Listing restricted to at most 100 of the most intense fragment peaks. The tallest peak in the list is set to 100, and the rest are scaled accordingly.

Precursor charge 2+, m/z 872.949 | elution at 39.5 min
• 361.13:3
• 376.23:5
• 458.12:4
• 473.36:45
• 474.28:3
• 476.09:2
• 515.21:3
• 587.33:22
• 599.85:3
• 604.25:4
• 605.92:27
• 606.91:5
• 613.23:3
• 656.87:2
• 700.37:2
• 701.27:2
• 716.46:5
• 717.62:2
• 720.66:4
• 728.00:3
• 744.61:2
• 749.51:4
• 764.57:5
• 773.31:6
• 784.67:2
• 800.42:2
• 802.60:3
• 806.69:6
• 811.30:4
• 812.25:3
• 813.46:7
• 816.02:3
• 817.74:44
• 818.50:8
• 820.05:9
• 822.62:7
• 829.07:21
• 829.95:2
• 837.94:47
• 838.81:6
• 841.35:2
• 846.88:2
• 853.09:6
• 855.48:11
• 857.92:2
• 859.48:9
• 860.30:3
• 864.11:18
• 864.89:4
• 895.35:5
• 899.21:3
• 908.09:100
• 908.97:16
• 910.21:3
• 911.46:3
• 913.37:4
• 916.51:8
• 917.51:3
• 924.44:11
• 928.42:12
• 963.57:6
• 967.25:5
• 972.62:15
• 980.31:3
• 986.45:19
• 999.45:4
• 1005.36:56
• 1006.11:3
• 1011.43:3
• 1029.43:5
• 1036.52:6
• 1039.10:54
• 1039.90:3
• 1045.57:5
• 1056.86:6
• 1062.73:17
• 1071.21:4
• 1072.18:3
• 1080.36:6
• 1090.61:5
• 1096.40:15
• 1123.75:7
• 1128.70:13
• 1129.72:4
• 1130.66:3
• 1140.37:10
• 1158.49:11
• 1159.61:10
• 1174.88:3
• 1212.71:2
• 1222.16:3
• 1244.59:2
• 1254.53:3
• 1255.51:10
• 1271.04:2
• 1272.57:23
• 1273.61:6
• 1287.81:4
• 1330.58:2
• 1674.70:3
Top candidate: SAVEAQNEVTENPK[+229.1629] [firm, 99%]
Theoretical neutral mass: 1743.8842 Da; Bond coverage: 9 of 13; Species: Homo sapiens; Measured neutral mass: 1743.883 Da
Annotation:
* 473.36 = y2
* 1272.57 = b12
* 587.33 = y3
* 864.11 = precursor-H2O 2+
* 928.42 = b9
* 1158.49 = b11
* 1159.61 = y8
* 1140.37 = b11-H2O
* 1255.51 = b12-NH3
* 916.51 = y6
* 1273.61 = b12 iso1
* 716.46 = y4
* 376.23 = y1
* 1029.43 = b10
* 1045.57 = y7
* 458.12 = b5
* 1287.81 = y9
* 811.30 = b8-H2O
* 1254.53 = b12-H2O
* 917.51 = y6 iso1
* 911.46 = b9-NH3
* 474.28 = y2 iso1
* 1011.43 = b10-H2O
* 700.37 = b7
* 717.62 = y4 iso1
* 800.42 = y5-NH3
* 1244.59 = a12

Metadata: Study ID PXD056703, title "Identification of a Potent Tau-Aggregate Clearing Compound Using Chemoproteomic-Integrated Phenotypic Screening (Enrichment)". The sample originates from Homo sapiens. Sample conditions: strain: SH-SY5Y; material: cell lysate; extract: streptavidin enrichment of probe-labelled proteins. The protein sample was treated with trypsin for digestion. MS2 spectra: CID, acquired on Orbitrap Fusion Lumos. Fragment m/z values are accurate only to about 0.5.